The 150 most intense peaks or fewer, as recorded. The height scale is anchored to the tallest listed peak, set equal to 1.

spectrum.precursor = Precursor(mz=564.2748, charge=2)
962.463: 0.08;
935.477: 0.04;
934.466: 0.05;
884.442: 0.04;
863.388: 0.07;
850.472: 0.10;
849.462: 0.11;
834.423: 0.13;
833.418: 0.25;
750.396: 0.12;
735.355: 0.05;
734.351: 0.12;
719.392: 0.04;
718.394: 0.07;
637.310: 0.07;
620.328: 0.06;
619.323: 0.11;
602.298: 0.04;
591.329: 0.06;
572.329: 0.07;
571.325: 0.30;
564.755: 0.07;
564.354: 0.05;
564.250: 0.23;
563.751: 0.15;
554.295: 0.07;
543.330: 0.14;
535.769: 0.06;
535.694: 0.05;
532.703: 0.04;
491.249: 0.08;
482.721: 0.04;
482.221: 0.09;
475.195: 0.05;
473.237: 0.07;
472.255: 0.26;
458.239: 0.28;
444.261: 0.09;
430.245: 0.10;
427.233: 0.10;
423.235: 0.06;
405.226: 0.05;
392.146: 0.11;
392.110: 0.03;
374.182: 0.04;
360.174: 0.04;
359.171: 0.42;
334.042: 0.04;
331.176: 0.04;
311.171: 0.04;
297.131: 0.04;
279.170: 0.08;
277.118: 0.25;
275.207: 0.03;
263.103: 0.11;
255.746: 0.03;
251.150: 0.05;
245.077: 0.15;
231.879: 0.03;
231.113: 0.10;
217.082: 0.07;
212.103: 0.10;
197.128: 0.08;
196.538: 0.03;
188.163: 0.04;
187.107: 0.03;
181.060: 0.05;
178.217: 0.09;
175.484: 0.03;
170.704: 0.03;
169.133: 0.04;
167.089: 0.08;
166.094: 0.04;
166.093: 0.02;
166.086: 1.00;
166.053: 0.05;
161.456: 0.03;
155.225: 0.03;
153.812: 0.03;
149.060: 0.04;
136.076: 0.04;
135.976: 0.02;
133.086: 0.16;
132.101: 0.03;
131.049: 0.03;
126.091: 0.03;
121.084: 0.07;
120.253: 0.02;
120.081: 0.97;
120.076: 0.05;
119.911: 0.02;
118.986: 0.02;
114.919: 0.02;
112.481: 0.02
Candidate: VPNFIFDEF
Confidence in the match: 99%
Formula: C56H74N10O15
Calculated mass: 1126.5335 Da
Precursor error: +1.4 ppm
Backbone bonds with an ion: 7 of 8
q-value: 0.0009
From protein: WASH complex subunit 5 (WASHC5, Q12768)
Organism: Homo sapiens
Observed mass: 1126.535 Da
Order not shown by the fragments: V1-P2
Explained peaks:
166.086 y1
120.081 imm F
359.171 internal PNF
571.325 b5
458.239 b4
472.255 internal PNFI
277.118 y2-H2O
833.418 b7
245.077 internal DE
543.330 a5
834.423 b7 M+1
734.351 internal PNFIFD
392.146 y3-H2O
263.103 internal FD
619.323 internal PNFIF
430.245 a4
212.103 internal PN
962.463 b8
197.128 b2
167.089 y1 M+1
121.084 imm F M+1
572.329 b5 M+1
217.082 internal DE-CO
554.295 b5-NH3
718.394 b6
620.328 internal PNFIF M+1
934.466 a8
735.355 internal PNFIFD M+1
935.477 a8 M+1
169.133 a2
311.171 b3
719.392 b6 M+1
360.174 internal PNF M+1

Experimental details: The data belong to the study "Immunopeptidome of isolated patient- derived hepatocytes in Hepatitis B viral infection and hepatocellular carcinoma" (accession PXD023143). Taxon: Homo sapiens. The sample: extract: HLA-I bound peptides (immunoprecipitation). Which protease was used? None; the peptides were measured undigested. Acquisition: HCD on Orbitrap Fusion Lumos.